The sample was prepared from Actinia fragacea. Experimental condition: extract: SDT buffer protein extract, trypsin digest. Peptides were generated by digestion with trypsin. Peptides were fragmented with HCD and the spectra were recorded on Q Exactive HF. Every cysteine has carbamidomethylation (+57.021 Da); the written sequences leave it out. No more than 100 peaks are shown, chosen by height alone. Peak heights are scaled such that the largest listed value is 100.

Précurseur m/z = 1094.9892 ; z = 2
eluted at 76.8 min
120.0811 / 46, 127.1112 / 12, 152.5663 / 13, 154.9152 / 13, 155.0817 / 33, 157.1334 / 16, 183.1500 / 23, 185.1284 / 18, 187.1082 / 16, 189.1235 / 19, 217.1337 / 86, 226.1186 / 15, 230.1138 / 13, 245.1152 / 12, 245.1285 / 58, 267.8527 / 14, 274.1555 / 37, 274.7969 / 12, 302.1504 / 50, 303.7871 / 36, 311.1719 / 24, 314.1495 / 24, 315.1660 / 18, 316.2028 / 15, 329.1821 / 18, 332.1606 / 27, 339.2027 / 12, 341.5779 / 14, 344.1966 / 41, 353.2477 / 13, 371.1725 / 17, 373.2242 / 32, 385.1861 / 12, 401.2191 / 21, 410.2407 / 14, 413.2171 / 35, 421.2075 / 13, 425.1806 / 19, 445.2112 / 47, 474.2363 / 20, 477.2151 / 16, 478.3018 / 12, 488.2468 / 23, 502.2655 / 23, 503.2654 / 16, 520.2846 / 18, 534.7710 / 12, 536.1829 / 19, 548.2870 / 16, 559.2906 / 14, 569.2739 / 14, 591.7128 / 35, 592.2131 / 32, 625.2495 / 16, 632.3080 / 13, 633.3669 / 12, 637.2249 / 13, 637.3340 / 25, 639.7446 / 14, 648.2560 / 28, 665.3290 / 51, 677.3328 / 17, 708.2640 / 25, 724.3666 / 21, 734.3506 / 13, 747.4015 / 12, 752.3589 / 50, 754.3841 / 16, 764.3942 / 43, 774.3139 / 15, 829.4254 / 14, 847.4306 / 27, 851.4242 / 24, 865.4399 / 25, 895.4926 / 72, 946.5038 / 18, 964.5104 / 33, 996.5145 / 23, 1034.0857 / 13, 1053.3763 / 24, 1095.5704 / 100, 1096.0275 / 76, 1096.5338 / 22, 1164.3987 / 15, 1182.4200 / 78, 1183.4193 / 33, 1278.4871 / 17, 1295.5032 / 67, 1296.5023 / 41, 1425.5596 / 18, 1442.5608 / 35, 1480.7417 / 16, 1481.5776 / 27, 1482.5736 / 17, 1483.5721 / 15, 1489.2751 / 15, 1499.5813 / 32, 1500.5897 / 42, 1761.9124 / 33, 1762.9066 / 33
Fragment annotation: y2 = 189.12, y8 = 747.40, b5 = 637.22, b6 = 708.26, b9 = 1053.38, b10 = 1182.42, b11 = 1295.50, b12 = 1442.56, b13 = 1499.58, y4-H2O = 329.18, b10-H2O = 1164.40, b11-NH3 = 1278.49, b12-NH3 = 1425.56, b13-H2O = 1481.58, Imm-F = 120.08, b10 13C = 1183.42, b11 13C = 1296.50, b13-H2O 13C = 1482.57, b13-H2O 13C2 = 1483.57, b13 13C = 1500.59
Sequence: TPYCDACGQEIFGPFVSAIG
ID confidence: 0.90
Mods: only the fixed ones
Monoisotopic mass: 2187.9605 Da
Error: +1.5 ppm
Explained intensity: 23%
Protein: PDZ and LIM domain protein 5-like isoform X1 (LOC116308055, A0A6P8J2Q6)
Residues: 410-429
Observed mass: 2187.964 Da
Termini: one end was not made by the enzyme